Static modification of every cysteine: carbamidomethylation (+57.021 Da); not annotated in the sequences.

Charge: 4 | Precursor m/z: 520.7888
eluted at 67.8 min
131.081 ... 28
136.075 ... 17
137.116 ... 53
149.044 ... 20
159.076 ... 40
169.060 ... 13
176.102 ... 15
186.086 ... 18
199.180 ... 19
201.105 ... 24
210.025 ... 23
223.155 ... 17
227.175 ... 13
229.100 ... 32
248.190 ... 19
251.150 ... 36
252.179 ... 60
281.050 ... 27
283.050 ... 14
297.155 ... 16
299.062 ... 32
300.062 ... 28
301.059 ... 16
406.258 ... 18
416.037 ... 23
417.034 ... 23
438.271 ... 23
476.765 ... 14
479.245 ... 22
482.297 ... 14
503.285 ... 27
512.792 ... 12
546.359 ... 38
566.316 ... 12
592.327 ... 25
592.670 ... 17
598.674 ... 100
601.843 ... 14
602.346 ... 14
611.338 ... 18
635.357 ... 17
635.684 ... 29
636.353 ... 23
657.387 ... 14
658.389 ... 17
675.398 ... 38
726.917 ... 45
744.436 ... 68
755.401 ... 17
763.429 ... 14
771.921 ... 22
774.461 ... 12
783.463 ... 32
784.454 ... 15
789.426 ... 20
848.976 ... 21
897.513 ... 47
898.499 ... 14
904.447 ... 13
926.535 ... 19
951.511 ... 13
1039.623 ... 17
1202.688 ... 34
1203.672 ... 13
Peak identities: a2 (131.081), imm Y (136.075), y1-H2O (137.116), b2 (159.076), int GQ (186.086), int PM-CO (201.105), y4^2 (223.155), int PM (229.100), int IH (251.150), y2 (252.179), y7^2 (406.258), int PMIH (479.245), y5 (546.359), y14^3 (566.316), int PMIHI (592.327), y15^3 (598.674), y10^2 (601.843), y10^2 iso1 (602.346), y6-H2O (657.387), y11^2 (658.389), y6 (675.398), y12^2 (726.917), y13-H2O^2 (774.461), y13^2 (783.463), y14^2 (848.976), y15^2 (897.513), y8 (926.535), y9 (1039.623), y10 (1202.688)
Possible sequences:
1. TGQPMIHIYLDK[Label:13C(6)15N(2)]ETGK[Label:13C(6)15N(2)]PK[Label:13C(6)15N(2)] [high, 99%]
PTMs: a heavy SILAC label on K12, a heavy SILAC label on K16 and a heavy SILAC label on K18
Formula: C74[13C]18H150N18[15N]6O27S
Monoisotopic mass: 2079.1249 Da
Mass error: +0.6 ppm
Matched intensity: 55%
Neutral mass: 2079.126 Da

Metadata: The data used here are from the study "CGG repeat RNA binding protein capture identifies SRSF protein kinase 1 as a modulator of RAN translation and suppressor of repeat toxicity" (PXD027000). Origin (species): Homo sapiens. Experimental condition: strain: HEK293T; material: cells; extract: FLAG pull-down of PP7-tagged RNA. The proteins were cleaved with trypsin. The mass spectrometer used was Orbitrap Fusion, with HCD as the fragmentation method.